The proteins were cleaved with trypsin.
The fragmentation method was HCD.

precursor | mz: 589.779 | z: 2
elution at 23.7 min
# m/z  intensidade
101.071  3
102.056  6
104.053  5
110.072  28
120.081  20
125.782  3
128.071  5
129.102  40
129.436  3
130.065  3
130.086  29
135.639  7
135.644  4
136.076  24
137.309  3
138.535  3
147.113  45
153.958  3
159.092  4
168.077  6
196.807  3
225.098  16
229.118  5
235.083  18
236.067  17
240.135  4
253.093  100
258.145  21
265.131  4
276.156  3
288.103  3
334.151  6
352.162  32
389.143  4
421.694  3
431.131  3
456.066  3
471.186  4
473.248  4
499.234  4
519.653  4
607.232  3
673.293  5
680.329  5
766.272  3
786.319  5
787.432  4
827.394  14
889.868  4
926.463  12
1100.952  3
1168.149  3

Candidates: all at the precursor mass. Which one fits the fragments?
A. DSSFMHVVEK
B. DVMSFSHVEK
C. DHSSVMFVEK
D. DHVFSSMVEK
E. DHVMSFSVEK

D: DHVFSSMVEK. b and y ions that find a matching peak: 2 for A, 2 for B, 4 for C, 9 for D and 6 for E.

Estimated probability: 99%
Peaks accounted for: 102.056 = imm(E), 104.053 = imm(M), 110.072 = imm(H), 120.081 = imm(F), 129.102 = y1-H2O, 130.086 = y1-NH3, 147.113 = y1, 225.098 = a2, 229.118 = int(VE), 235.083 = b2-H2O, 253.093 = b2, 258.145 = y2-H2O, 276.156 = y2, 334.151 = b3-H2O, 352.162 = b3, 499.234 = b4, 673.293 = b6, 680.329 = y6, 786.319 = b7-H2O, 827.394 = y7, 926.463 = y8